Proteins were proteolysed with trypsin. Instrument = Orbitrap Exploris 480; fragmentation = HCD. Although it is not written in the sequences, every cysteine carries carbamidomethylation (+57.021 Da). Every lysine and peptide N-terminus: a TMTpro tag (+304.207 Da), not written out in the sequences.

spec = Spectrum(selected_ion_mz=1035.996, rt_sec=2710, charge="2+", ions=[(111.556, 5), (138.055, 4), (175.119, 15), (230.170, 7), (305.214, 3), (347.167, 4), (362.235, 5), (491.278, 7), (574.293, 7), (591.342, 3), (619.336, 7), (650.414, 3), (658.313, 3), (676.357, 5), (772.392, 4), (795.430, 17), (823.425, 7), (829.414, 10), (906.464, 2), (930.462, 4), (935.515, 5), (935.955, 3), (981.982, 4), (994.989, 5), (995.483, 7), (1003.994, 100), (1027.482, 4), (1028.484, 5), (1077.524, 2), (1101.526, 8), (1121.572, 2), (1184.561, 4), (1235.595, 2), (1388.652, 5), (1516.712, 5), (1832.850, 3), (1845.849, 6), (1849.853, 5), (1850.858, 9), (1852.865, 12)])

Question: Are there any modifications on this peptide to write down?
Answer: Yes. Reportable: oxidation on M6.

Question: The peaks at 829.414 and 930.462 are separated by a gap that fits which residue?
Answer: The step is 101.048; threonine (T) has residue mass 101.048 and matches it.

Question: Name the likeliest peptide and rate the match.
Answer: GEQGFM(ox)GNTGPTGAVGDR
Estimated confidence: almost certain, 99%

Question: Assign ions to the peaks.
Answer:
175.119,y1
305.214,intact tag
347.167,y3
362.235,b1
491.278,b2
574.293,y6
591.342,a3
619.336,b3
658.313,y7-NH3
676.357,b4
772.392,y8
795.430,a5
823.425,b5
829.414,y9
906.464,b6-CH4SO
930.462,y10
1003.994,p-CH4SO++
1027.482,b7
1028.484,b7 isotope
1077.524,b8-CH4SO
1101.526,y12
1184.561,y13-CH4SO
1235.595,b10-CH4SO
1388.652,y15-CH4SO
1516.712,y16-CH4SO

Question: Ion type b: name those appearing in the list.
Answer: b1, b2, b3, b4, b5 and b7.

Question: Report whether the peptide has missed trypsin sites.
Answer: None present.

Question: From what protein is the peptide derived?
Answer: Collagen alpha-2(IV) chain (COL4A2, P08572), residues 1350 to 1367.

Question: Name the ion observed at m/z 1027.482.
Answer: m/z 1027.482 is labelled b7, which refers to the first 7 residues (GEQGFMG), charge 1+.